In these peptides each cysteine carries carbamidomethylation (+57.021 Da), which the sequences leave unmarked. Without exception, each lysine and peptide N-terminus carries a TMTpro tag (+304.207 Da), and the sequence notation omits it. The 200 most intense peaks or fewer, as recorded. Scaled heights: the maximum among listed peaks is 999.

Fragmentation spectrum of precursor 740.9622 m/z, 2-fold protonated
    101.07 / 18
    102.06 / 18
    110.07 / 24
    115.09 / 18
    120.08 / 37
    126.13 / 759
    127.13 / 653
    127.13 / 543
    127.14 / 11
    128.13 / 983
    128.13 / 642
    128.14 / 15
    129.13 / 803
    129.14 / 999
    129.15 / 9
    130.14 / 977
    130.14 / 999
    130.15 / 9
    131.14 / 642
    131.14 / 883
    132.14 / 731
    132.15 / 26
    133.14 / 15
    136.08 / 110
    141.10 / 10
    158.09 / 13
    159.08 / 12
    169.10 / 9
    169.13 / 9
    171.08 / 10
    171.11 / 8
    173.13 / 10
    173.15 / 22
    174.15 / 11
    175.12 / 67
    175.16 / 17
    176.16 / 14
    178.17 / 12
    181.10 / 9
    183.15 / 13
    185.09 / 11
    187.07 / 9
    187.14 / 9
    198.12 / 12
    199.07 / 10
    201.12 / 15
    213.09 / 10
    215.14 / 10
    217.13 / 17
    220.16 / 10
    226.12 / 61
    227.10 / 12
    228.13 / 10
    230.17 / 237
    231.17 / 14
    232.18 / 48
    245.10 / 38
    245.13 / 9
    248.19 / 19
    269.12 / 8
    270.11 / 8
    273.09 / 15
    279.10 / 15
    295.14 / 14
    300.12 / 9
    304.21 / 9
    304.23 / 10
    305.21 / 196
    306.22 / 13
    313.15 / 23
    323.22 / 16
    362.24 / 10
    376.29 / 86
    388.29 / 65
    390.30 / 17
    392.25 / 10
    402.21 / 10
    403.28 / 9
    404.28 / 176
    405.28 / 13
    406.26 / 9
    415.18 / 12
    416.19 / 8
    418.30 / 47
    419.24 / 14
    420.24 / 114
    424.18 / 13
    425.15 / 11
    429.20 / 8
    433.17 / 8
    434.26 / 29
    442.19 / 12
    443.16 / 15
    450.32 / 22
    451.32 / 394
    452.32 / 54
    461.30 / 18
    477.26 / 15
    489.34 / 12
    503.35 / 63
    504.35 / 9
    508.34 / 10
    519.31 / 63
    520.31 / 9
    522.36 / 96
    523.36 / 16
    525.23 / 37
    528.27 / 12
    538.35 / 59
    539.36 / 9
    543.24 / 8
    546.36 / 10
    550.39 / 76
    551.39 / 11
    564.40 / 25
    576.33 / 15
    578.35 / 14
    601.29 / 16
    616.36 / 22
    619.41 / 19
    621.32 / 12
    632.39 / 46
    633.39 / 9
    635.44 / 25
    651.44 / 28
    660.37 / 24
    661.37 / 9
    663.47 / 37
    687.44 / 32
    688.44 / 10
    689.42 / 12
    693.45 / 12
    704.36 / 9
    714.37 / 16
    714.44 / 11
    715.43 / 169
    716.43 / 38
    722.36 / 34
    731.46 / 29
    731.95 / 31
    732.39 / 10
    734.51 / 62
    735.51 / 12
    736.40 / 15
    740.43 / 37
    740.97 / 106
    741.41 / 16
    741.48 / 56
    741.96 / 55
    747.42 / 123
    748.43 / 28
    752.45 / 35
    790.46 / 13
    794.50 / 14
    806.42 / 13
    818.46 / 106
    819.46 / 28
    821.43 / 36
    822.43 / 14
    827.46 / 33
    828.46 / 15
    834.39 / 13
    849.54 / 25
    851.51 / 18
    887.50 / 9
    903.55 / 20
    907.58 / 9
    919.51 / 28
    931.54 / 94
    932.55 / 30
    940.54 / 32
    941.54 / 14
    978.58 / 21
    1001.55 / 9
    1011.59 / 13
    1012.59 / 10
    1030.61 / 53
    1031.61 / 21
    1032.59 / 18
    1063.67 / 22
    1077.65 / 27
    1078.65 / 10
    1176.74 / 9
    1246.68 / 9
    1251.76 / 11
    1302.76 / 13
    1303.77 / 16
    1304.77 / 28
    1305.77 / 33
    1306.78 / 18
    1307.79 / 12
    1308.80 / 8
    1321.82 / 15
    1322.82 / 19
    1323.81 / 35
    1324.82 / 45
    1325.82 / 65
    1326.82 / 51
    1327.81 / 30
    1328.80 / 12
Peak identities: 102.06 immonium E | 126.13 reporter | 127.13 reporter | 127.13 reporter | 127.14 reporter | 128.13 reporter | 128.13 reporter | 128.14 reporter | 129.13 reporter | 129.14 reporter | 130.14 reporter | 130.14 reporter | 131.14 reporter | 131.14 reporter | 132.14 reporter | 132.15 reporter | 133.14 reporter | 305.21 intact tag | 306.22 intact tag isotope | 376.29 a1 | 404.28 b1 | 405.28 b1 isotope | 415.18 int(VEDA) | 429.20 int(EDAL) | 451.32 y1 | 452.32 y1 isotope | 503.35 b2 | 504.35 b2 isotope | 550.39 y2 | 551.39 y2 isotope | 632.39 b3 | 633.39 b3 isotope | 663.47 y3 | 734.51 y4 | 735.51 y4 isotope | 740.97 precursor++ | 747.42 b4 | 748.43 b4 isotope | 790.46 a5 | 818.46 b5 | 819.46 b5 isotope | 849.54 y5 | 903.55 a6 | 931.54 b6 | 932.55 b6 isotope | 978.58 y6 | 1030.61 b7 | 1031.61 b7 isotope | 1077.65 y7 | 1078.65 y7 isotope
Candidates:
1. VVEDALVK [firm]
Calculated monoisotopic mass: 1479.9158 Da | Precursor error: -4.0 ppm | Bond coverage: 7 of 7 | Precursor neutral mass: 1479.910 Da | Residues the ladder does not order: none

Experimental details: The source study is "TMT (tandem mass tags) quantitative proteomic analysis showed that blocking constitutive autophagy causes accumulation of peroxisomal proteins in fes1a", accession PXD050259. The origin of the sample is Arabidopsis thaliana. Enzymatic digestion was performed using trypsin. The fragmentation method was HCD, and the measurements were made on Q Exactive HF.